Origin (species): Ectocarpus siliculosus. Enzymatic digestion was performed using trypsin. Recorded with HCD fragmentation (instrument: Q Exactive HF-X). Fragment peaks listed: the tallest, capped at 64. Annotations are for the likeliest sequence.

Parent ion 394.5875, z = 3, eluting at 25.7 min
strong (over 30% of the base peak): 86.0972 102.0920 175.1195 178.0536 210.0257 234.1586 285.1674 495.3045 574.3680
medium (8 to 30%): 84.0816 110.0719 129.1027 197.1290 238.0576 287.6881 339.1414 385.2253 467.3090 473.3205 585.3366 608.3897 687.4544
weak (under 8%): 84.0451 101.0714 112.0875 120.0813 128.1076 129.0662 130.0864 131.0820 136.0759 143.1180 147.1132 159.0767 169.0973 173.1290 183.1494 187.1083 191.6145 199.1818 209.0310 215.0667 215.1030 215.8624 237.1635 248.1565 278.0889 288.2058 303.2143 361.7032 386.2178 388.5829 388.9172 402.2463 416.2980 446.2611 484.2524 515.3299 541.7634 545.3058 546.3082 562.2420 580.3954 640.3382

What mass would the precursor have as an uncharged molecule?
In daltons, 1180.741, from (m/z − 1.00728) × 3.

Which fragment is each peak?
175.1195,y1 +R
303.2143,y2 +K
416.2980,y3 +I
473.3205,y4 +G
237.1635,y4++
574.3680,y5 +T
287.6881,y5++
687.4544,y6 +I
285.1674,b2 +RQ
191.6145,b3++ +P
495.3045,b4 +I
248.1565,b4++
608.3897,b5 +I
467.3090,a4
580.3954,a5
388.5829,p-H2O+++
388.9172,p-NH3+++
84.0451,imm. Q-NH3
84.0816,imm. K-NH3
86.0972,imm. L/I
101.0714,imm. Q
112.0875,imm. R-NH3

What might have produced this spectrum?
1. RQPIITGIKR [99%]

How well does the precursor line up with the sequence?
Calc. m/z 394.5874, error +0.2 ppm.

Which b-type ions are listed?
b2, b3, b4 and b5.

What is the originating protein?
30S ribosomal protein S8 (rps8, D1J739), residues 70 to 79.

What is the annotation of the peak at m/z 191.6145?
The signal at m/z 191.6145 is annotated b3++: the first 3 residues (RQP), charge 2+.